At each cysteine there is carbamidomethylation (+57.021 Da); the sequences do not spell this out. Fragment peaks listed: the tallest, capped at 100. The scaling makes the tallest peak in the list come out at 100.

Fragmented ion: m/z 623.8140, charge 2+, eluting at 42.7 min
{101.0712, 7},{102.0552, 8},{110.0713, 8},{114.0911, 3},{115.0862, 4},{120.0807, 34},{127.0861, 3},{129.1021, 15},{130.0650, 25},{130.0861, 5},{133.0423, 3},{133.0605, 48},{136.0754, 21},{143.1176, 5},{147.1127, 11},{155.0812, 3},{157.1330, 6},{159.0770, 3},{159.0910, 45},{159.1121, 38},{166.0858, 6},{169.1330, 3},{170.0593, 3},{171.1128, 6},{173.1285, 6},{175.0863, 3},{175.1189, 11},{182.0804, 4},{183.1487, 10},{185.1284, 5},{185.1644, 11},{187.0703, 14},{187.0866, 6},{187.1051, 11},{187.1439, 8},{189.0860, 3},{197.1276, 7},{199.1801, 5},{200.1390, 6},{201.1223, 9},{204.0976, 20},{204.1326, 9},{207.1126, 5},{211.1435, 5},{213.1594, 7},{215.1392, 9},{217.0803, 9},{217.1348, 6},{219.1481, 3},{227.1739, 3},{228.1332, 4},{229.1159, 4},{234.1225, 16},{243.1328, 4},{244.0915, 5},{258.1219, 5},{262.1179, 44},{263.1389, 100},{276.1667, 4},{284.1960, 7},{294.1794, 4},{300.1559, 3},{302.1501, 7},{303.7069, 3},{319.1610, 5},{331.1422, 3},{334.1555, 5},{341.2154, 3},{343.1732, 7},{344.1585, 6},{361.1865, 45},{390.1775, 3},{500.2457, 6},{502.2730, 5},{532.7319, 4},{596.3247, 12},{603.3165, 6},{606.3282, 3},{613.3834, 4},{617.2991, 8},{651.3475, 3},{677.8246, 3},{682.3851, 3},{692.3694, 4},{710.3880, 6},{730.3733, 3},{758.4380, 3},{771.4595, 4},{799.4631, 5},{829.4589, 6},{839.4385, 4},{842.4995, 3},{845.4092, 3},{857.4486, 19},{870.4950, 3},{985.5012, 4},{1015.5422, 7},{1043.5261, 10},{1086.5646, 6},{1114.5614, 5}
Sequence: EDVRPIFWAN (confidence 0.98)
Modifications: none; Calculated mass: 1245.6142 Da; Share of listed intensity explained: 26%; Termini: one end was not made by the enzyme; Order not fixed by the main ion series: E1-R4, P5-I6
Identified fragments: 102.0552 a1, 120.0807 imm. F, 133.0605 y1, 159.0910 imm. W, 187.0703 y2-NH3, 204.0976 y2, 217.0803 a2, 390.1775 y3, 500.2457 b4, 682.3851 a6, 692.3694 b6-H2O, 710.3880 b6, 829.4589 a7, 839.4385 b7-H2O, 857.4486 b7, 1043.5261 b8, 1086.5646 a9, 1114.5614 b9

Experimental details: Origin (species): Arabidopsis thaliana. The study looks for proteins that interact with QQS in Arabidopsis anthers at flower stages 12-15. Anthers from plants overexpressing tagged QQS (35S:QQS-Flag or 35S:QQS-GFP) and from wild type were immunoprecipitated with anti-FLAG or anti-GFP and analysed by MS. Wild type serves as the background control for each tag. Recorded for this sample: material: anthers; time: flower stage 12-15; genotype: wild type; extract: anti-FLAG immunoprecipitation. The digestion used trypsin. How were the spectra acquired? On LTQ, using HCD.